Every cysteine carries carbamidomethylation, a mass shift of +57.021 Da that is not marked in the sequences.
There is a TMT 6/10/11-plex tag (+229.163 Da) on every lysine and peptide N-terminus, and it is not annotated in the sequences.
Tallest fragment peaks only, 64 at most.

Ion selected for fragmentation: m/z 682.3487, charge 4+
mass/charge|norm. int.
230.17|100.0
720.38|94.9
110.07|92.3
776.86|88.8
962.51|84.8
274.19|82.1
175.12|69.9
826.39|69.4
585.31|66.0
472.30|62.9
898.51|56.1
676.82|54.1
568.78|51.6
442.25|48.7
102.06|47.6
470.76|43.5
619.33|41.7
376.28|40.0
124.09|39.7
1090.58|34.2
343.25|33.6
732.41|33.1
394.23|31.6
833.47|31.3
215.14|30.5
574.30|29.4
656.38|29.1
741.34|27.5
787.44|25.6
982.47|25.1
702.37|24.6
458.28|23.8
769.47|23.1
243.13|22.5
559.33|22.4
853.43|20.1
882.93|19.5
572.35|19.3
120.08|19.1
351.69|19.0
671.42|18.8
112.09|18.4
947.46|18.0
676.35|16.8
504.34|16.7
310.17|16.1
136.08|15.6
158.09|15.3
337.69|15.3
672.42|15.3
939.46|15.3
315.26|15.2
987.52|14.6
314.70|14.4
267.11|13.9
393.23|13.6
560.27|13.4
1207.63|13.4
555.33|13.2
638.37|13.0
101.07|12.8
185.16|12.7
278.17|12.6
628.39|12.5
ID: LEM(ox)TLEIVAESEHEERPAGQGR - secure, 99%
Chemical formula: C111[13C]4H189N32[15N]O41S
Precursor mass error: +4.1 ppm
Share of listed intensity explained: 65%
Cleavages seen: 13 of 21
Species: Mus musculus
Residues the ladder does not order: S11-E12, H13-R16, P17-G21
Explained peaks: 101.07 imm Q, 102.06 imm E, 110.07 imm H, 112.09 imm R-NH3, 158.09 y1-NH3, 175.12 y1, 215.14 internal TL, 230.17 tag ion, 243.13 internal LE, 267.11 internal EH, 315.26 a1, 343.25 b1, 472.30 b2, 555.33 b3-CH4SO, 560.27 y10-NH3++, 568.78 y10++, 585.31 y6, 619.33 b3, 656.38 b4-CH4SO, 676.82 y12++, 702.37 b4-H2O, 720.38 b4, 741.34 y13++, 769.47 b5-CH4SO, 776.86 y14++, 826.39 y15++, 833.47 b5, 853.43 y8-NH3, 882.93 y16++, 898.51 b6-CH4SO, 947.46 y17++, 962.51 b6, 982.47 y9-NH3

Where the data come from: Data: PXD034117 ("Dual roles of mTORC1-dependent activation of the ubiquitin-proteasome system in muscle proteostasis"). Source species: Mus musculus. Sample conditions: material: skeletal muscle. Proteins were cut into peptides with trypsin. MS instrument: Q Exactive HF.